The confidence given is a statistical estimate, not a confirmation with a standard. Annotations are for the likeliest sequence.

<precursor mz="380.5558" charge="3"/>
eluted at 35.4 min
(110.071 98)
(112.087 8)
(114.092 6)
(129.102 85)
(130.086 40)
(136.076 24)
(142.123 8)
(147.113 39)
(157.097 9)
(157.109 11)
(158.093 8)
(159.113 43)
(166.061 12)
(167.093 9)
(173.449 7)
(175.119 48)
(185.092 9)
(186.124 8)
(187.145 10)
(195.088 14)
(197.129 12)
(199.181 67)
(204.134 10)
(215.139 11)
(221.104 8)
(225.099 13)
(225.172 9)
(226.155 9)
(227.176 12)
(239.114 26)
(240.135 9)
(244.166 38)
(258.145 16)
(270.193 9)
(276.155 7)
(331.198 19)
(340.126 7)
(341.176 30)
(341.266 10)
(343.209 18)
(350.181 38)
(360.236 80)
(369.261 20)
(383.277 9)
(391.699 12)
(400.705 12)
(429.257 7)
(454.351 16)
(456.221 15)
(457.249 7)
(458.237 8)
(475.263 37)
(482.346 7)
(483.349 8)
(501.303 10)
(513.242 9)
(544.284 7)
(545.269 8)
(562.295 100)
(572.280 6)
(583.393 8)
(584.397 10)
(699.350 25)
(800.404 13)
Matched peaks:
110.071,Imm-H
112.087,Imm-R-NH3
157.109,y1-H2O
158.093,y1-NH3
175.119,y1
186.124,internal GK
187.145,internal LT-CO
197.129,internal LT-H2O
199.181,a2
215.139,internal LT
221.104,internal TH-H2O
225.099,internal HS
227.176,b2
239.114,internal TH
340.126,internal HSD
341.176,y6-H2O++
343.209,y3-NH3
350.181,y6++
360.236,y3
391.699,y7-H2O++
400.705,y7++
457.249,y8++
458.237,y4-NH3
475.263,y4
544.284,y5-H2O
545.269,y5-NH3
562.295,y5
699.350,y6
800.404,y7
Candidate: LILTHSDGKR
Probability: 99%
Modifications: none
Formula: C49H86N16O15
Calculated mass: 1138.6459 Da
Explained intensity: 57%
Cleavages seen: 7 of 9
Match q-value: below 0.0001
Organism: Fusobacterium nucleatum
Order not fixed by the main ion series: G8-K9

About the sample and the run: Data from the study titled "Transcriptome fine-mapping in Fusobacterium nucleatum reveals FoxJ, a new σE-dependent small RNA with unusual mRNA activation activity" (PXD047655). The biological source of the sample is Fusobacterium nucleatum subsp. nucleatum ATCC 23726. Experimental condition: strain: ATCC 23726; material: cells; genome: NZ_CP028109.1. The peptides come from proteins digested with trypsin. Fragmentation was carried out by HCD, with Orbitrap Fusion as the instrument.